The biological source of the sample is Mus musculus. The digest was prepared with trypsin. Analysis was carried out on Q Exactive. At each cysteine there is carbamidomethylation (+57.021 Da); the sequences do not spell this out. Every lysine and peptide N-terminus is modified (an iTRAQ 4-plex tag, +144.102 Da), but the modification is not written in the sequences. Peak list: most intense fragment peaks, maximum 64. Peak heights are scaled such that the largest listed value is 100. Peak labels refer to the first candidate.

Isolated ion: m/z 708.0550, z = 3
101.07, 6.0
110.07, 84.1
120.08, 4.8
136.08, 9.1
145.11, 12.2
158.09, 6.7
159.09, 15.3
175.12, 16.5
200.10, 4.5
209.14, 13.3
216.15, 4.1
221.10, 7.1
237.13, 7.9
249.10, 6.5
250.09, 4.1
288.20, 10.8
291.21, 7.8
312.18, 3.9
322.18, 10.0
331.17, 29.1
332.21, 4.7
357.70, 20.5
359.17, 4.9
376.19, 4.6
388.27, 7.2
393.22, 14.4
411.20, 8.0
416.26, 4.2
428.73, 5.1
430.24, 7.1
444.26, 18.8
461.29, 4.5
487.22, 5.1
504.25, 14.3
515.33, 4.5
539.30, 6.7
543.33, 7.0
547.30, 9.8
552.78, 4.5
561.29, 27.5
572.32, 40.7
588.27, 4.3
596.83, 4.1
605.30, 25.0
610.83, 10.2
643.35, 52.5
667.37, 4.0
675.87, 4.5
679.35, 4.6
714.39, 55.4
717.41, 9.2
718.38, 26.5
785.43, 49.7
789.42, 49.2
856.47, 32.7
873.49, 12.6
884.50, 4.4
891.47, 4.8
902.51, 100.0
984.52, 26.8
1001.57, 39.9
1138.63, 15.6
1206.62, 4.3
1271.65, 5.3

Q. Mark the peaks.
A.
* 902.51 = y10
* 110.07 = imm H
* 714.39 = b6
* 643.35 = b5
* 785.43 = b7
* 789.42 = y9
* 572.32 = b4
* 1001.57 = y11
* 856.47 = b8
* 331.17 = b2
* 561.29 = b10++
* 984.52 = b9
* 718.38 = y8
* 605.30 = y7
* 444.26 = b3
* 175.12 = y1
* 1138.63 = y12
* 504.25 = y6
* 209.14 = internal HV-CO
* 145.11 = cleaved tag
* 610.83 = b11++
* 237.13 = internal HV
* 158.09 = y1-NH3
* 101.07 = imm Q
* 487.22 = y6-NH3
* 359.17 = y4-NH3
* 376.19 = y4
* 552.78 = b10-NH3++
* 200.10 = internal QA
* 884.50 = y10-H2O
* 588.27 = y7-NH3
* 416.26 = a3
* 216.15 = b1
* 667.37 = b12++

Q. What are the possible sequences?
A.
1) ADLQAAAAQHVLALTGAGSGR (confident)

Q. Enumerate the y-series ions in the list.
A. y1, y4, y6, y7, y8, y9, y10, y11 and y12.

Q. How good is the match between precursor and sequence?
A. Error in ppm: +0.9 (calculated m/z 708.0544).